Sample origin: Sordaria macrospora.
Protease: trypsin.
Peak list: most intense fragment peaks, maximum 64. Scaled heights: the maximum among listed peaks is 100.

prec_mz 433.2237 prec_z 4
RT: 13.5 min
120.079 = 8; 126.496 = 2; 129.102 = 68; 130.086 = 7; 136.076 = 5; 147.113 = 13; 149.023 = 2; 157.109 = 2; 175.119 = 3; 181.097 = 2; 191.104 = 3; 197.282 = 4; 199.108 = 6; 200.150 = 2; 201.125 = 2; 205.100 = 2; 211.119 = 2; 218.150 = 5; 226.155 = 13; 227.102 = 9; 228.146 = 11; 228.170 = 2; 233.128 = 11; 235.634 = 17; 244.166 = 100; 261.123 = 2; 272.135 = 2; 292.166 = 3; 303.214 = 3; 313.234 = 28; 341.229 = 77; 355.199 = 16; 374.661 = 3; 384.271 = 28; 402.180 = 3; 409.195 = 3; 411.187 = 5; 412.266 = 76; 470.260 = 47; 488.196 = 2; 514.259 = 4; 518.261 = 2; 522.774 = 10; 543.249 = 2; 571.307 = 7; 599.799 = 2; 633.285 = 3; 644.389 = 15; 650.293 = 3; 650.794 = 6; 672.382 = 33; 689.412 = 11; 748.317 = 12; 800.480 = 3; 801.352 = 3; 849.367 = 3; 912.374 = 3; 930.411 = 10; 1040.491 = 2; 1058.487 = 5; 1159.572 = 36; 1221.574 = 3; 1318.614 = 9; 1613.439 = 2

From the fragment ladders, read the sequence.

A neutral mass of 1728.866 Da follows from the precursor at m/z 433.2237 with charge 4+.

y series, read from the C-terminus, starting from water plus a proton (19.018):
y1 147.113: +128.095 = K
y2 244.166: +97.053 = P
y4 470.260: +226.094 = possibly E + P
y5 571.307: +101.047 = T
y7 801.352: +230.045 = a gap consistent with D + D
y8 930.411: +129.059 = E
y9 1058.487: +128.076 = K
y11 1318.614: +260.127 = possibly L/I + M(+15.99), or P + Y
Beyond the last y ion, up to the whole peptide (MH+): 411.26 = a gap that this step does not resolve

b ladder as read from the N-terminus, with a proton (1.007) as the base:
b2 228.146: +227.139 = possibly A + R, or L/I + N, or Q + V
b3 341.229: +113.083 = L/I
b4 412.266: +71.037 = A
b6 672.382: +260.116 = possibly L/I + M(+15.99), or P + Y
b7 800.480: +128.098 = K
b(n) 1159.572: +359.092 = a gap that this step does not resolve

Result: <gap 227.139>LA<gap 260.116>KE<gap 230.045>T<gap 226.094>PK, incomplete where a mass is shown. I and L are not distinguished.

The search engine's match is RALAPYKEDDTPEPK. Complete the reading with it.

The gap of 227.139 is RA, calculated 227.138.
The gap of 260.116 is PY, calculated 260.116.
The gap of 230.045 is DD, calculated 230.054.
The gap of 226.094 is PE, calculated 226.095.
Total: 1728.868 Da calculated, 1728.866 Da from the precursor.

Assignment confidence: 99%
Ions assigned: y1-H2O (129.102), y1-NH3 (130.086), imm(Y) (136.076), y1 (147.113), internal TP-H2O (181.097), internal TP (199.108), a2 (200.150), b2-NH3 (211.119), y2-H2O (226.155), internal PE (227.102), b2 (228.146), internal PY-CO (233.128), y4++ (235.634), y2 (244.166), internal PY (261.123), internal YK (292.166), a3 (313.234), b3 (341.229), y3-H2O (355.199), a4 (384.271), b4 (412.266), y4 (470.260), internal KEDD (488.196), b9-NH3++ (514.259), internal PYKE (518.261), b9++ (522.774), y5 (571.307), internal PYKED (633.285), a6 (644.389), b6 (672.382), internal PYKEDD (748.317), b7 (800.480), y7 (801.352), y8 (930.411), y9-H2O (1040.491), y9 (1058.487), b10 (1159.572), y10 (1221.574), y11 (1318.614)